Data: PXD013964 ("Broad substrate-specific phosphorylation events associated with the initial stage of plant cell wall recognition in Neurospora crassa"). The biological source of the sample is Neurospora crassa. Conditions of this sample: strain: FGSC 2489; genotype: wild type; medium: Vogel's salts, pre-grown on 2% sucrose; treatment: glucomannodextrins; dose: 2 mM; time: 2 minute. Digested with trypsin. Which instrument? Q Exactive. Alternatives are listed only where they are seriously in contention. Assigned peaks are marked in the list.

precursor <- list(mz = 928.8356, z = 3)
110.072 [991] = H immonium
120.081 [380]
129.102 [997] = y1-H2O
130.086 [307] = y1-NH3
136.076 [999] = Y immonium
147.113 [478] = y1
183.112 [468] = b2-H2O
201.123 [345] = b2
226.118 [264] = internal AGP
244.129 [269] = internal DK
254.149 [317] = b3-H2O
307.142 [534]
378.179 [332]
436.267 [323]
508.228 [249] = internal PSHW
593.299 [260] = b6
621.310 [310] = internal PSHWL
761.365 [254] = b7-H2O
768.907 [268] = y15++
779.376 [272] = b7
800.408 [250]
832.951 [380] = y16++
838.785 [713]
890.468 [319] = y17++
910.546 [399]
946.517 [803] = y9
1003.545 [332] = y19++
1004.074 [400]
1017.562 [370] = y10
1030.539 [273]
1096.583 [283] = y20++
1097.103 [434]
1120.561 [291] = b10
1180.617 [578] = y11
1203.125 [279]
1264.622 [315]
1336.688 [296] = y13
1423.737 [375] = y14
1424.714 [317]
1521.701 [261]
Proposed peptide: LSAPSHWLLDKLSGVYAPRPSAGPHK
Chance of being right: 90%
PTMs: none
Elemental formula: C128H198N36O34
Calculated monoisotopic mass: 2783.4871 Da
Mass error: -0.8 ppm
Matched intensity: 68%
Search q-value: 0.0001